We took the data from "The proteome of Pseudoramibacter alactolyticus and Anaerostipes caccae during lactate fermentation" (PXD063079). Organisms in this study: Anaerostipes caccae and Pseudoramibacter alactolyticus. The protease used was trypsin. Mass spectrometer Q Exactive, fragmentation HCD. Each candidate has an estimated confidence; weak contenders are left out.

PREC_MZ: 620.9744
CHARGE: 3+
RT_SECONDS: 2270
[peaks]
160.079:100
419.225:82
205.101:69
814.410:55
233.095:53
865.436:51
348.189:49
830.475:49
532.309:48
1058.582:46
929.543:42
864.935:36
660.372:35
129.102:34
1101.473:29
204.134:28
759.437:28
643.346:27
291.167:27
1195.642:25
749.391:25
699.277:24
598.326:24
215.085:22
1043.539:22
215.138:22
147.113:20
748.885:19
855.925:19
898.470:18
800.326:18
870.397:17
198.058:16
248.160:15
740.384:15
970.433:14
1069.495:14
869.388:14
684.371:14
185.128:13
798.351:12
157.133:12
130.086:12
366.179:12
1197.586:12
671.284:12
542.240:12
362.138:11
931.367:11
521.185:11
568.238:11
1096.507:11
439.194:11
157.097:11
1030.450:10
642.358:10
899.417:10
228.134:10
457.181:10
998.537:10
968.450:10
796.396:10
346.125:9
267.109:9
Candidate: MTMETAHEVAVQIAGSGK selected as M+1
Confidence: very likely, 90%
Modified residues: none
Calculated monoisotopic mass: 1858.8917 Da
Share of listed intensity explained: 72%
Measured neutral mass: 1859.901 Da (M+1 peak)
Assigned peaks: 147.113 (y1) | 204.134 (y2) | 291.167 (y3) | 348.189 (y4) | 419.225 (y5) | 532.309 (y6) | 660.372 (y7) | 759.437 (y8) | 830.475 (y9) | 929.543 (y10) | 1058.582 (y11) | 1195.642 (y12) | 598.326 (y12++) | 684.371 (y14++) | 748.885 (y15++) | 814.410 (y16++) | 864.935 (y17++) | 233.095 (b2) | 931.367 (b8) | 1101.473 (b10) | 129.102 (y1-H2O) | 130.086 (y1-NH3) | 642.358 (y7-H2O) | 643.346 (y7-NH3) | 740.384 (y15-NH3++) | 855.925 (y17-H2O++) | 215.085 (b2-H2O) | 346.125 (b3-H2O) | 457.181 (b8-H2O++) | 542.240 (b10-H2O++) | 205.101 (a2) | 157.133 (internal-IA-CO) | 185.128 (internal-IA) | 228.134 (internal-VQ) | 267.109 (internal-HE) | 362.138 (internal-TME) | 366.179 (internal-HEV) | 439.194 (internal-ETAH) | 749.391 (y15++ iso1) | 865.436 (y17++ iso1)